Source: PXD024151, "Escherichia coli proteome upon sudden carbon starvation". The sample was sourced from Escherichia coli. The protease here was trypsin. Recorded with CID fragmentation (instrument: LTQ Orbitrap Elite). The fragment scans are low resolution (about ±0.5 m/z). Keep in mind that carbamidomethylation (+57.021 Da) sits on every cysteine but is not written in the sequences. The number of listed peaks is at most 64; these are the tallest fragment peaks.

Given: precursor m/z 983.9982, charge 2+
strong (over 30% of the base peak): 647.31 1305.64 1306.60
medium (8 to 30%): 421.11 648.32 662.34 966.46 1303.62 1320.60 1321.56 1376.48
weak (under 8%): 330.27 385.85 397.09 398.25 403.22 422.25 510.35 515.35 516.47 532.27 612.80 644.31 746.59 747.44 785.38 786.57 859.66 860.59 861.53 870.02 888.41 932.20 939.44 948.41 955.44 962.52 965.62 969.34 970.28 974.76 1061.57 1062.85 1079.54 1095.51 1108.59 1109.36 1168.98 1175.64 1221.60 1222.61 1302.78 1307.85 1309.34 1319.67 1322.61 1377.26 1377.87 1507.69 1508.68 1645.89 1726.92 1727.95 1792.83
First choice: LQSMMAPFSDLVPEVFR
Est. probability: 99%
Could also be: n/a
Mods: none
Precursor mass error: +6.4 ppm
Intensity explained: 72%
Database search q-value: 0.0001
Protein: tRNA/tmRNA (uracil-C(5))-methyltransferase (trmA, Q8X723)
Precursor neutral mass: 1965.982 Da
Peak annotations: y3 at 421.11 | y5 at 647.31 | y6 at 746.59 | y7 at 859.66 | y9 at 1061.57 | y11 at 1305.64 | y12 at 1376.48 | y13 at 1507.69 | b6 at 662.34 | b10 at 1108.59 | b11 at 1221.60 | b12 at 1320.60 | b15 at 1645.89 | b16 at 1792.83 | y3-H2O at 403.22 | y4-H2O at 532.27 | b6-H2O at 644.31 | b8-H2O at 888.41 | b12-NH3 at 1303.62 | y3 isotope at 422.25 | y5 isotope at 648.32 | y6 isotope at 747.44 | y7 isotope at 860.59 | y11 isotope at 1306.60 | b12 isotope at 1321.56